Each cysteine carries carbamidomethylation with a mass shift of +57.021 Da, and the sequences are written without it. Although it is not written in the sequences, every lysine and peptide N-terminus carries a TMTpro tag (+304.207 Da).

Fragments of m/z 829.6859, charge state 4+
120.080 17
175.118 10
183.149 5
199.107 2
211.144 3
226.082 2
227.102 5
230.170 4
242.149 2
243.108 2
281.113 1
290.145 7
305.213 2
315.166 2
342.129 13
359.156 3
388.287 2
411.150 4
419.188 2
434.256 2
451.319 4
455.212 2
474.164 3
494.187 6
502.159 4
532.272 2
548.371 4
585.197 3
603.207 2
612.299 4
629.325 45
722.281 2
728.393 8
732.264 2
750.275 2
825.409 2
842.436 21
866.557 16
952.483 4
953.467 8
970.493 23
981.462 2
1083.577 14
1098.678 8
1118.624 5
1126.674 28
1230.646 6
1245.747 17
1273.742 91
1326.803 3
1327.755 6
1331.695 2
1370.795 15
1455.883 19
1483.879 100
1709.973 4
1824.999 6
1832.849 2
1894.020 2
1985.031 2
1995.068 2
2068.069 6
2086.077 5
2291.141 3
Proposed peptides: {"EKPYFPIPEDCTFIQNVPLEDR": "firm"}
Modifications: only the fixed ones | Formula: C139[13C]14H233N31[15N]4O44S | Theoretical neutral mass: 3314.7142 Da | Mass error: +0.1 ppm | Bond coverage: 19 of 21 | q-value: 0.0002 | From protein: Heterogeneous nuclear ribonucleoprotein U (Hnrnpu, Q8VEK3) | Residues: 439-460 | Protein's organism: Mus musculus | Observed mass: 3314.714 Da | Order not shown by the fragments: P3-Y4, P8-E9
Ion assignments:
y1 175.118
y2 290.145
y3 419.188
y4 532.272
y5 629.325
y5²⁺ 315.166
y6 728.393
y7 842.436
y8 970.493
y9 1083.577
y10 1230.646
y11 1331.695
y15 1832.849
b1 434.256
b2 866.557
b4 1126.674
b5 1273.742
b6 1370.795
b7 1483.879
b9 1709.973
b10 1824.999
b11 1985.031
b12 2086.077
y5-NH3 612.299
y7-NH3 825.409
y8-H2O 952.483
y8-NH3 953.467
b12-H2O 2068.069
a4 1098.678
a5 1245.747
a7 1455.883
internal PI-CO 183.149
internal PE-CO 199.107
internal PI 211.144
internal PE 227.102
internal IQ 242.149
internal QN 243.108
internal PED 342.129
internal IPED 455.212
internal PEDC 502.159
internal PEDCT 603.207
internal PEDCTF 750.275
F immonium 120.080
tag ion 305.213

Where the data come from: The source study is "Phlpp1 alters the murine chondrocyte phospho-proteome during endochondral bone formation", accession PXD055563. The sample derives from Mus musculus. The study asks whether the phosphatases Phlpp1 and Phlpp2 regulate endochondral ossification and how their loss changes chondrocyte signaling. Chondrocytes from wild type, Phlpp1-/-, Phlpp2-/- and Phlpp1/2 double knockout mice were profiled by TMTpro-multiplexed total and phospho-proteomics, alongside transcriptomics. The sample: material: chondrocytes; extract: phosphopeptide enriched (Fe-NTA); fraction: 03. Digestion protease: trypsin. Tandem mass spectra were obtained on Orbitrap Fusion Lumos.